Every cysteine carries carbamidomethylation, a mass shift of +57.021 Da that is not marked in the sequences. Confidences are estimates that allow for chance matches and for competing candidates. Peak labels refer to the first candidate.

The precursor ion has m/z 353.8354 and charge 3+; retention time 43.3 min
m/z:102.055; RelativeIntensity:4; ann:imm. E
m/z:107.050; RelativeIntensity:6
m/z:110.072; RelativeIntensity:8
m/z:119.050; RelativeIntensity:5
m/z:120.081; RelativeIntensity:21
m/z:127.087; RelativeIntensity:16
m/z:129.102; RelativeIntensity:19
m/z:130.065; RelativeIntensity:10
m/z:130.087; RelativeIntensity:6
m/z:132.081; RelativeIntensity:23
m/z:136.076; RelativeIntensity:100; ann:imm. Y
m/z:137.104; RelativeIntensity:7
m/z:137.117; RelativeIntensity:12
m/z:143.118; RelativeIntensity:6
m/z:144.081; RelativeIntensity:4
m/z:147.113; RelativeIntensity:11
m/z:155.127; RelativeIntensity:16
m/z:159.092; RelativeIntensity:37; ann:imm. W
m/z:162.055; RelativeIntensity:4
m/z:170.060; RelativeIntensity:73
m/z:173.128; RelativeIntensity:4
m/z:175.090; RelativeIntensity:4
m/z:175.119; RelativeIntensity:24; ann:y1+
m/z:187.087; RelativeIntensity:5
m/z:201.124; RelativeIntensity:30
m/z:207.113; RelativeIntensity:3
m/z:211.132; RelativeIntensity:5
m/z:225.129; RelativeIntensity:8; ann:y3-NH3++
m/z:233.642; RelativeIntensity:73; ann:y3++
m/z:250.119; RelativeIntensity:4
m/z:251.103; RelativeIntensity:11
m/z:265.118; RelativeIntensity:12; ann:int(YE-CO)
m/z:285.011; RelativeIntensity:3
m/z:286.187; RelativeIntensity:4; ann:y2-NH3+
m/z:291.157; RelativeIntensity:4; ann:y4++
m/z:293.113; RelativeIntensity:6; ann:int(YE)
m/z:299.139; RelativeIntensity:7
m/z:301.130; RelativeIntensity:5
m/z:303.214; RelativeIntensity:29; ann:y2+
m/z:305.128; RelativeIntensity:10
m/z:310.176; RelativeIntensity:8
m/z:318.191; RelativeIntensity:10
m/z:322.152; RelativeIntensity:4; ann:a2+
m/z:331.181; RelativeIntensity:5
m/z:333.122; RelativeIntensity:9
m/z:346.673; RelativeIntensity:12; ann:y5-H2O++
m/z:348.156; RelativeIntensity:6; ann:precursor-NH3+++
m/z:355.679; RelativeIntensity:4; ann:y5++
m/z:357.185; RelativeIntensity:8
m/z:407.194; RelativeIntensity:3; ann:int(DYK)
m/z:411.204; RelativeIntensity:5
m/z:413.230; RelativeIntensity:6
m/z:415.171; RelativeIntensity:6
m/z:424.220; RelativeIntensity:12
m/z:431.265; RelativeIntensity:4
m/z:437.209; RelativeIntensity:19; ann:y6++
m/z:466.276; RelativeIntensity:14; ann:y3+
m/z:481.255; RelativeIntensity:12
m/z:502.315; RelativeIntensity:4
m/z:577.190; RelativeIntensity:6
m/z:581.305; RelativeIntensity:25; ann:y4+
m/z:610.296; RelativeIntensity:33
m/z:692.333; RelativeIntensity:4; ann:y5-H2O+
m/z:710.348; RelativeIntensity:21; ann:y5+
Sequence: WYEDYKR [confident, 99%]
Modified residues: none
Molecular formula: C50H66N12O14
Calculated mass: 1058.4821 Da
Source protein: Zinc fingers and homeoboxes protein 3 (ZHX3, Q9H4I2)
Organism: Homo sapiens

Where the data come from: Source species: Homo sapiens. Sample details: material: prostate tissue, FFPE radical prostatectomy; extract: whole cell protein extract, FASP digest; method: super-SILAC spike-in, SAX fractionation, Q Exactive. The proteins were cleaved with trypsin. Fragmentation used: HCD.